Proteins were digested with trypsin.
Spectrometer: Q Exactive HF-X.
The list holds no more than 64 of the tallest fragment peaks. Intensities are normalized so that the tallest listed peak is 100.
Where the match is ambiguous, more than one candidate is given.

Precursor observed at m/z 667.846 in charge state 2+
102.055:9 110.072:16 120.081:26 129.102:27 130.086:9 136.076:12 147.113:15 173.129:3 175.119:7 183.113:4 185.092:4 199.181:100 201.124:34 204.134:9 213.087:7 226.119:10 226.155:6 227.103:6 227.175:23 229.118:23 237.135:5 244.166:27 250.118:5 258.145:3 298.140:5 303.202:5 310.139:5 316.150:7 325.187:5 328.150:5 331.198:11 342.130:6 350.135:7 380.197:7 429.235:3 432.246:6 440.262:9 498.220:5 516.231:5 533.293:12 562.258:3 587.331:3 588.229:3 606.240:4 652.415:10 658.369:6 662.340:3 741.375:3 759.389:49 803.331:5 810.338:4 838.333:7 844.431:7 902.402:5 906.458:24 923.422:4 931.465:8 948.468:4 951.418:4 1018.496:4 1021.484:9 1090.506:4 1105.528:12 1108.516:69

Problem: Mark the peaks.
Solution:
| m/z | ion |
|---|---|
| 102.055 | immonium E |
| 120.081 | immonium F |
| 129.102 | y_1-H2O |
| 130.086 | y_1-NH3 |
| 147.113 | y_1 |
| 173.129 | internal IS-CO |
| 183.113 | internal IS-H2O |
| 185.092 | internal SP |
| 199.181 | a_2 |
| 201.124 | internal IS |
| 226.155 | y_2-H2O |
| 227.103 | internal PE |
| 227.175 | b_2 |
| 244.166 | y_2 |
| 298.140 | internal ISD-H2O |
| 310.139 | internal PET-H2O |
| 316.150 | internal ISD |
| 328.150 | internal PET |
| 331.198 | y_3 |
| 350.135 | internal SDF |
| 380.197 | y_7(2+) |
| 429.235 | b_4 |
| 432.246 | y_4 |
| 516.231 | internal PETTS |
| 533.293 | y_5 |
| 662.340 | y_6 |
| 741.375 | y_7-H2O |
| 759.389 | y_7 |
| 906.458 | y_8 |
| 1021.484 | y_9 |
| 1090.506 | y_10-H2O |
| 1108.516 | y_10 |

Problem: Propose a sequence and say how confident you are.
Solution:
1) LISDFPETTSPK	99%

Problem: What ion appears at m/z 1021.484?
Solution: The identity of the m/z 1021.484 peak is y_9: the last 9 residues (DFPETTSPK), charge 1+.

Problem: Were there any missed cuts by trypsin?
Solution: No site was missed.

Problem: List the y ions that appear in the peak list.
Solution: y1, y2, y3, y4, y5, y6, y7, y8, y9 and y10.

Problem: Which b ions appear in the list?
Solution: b2 and b4.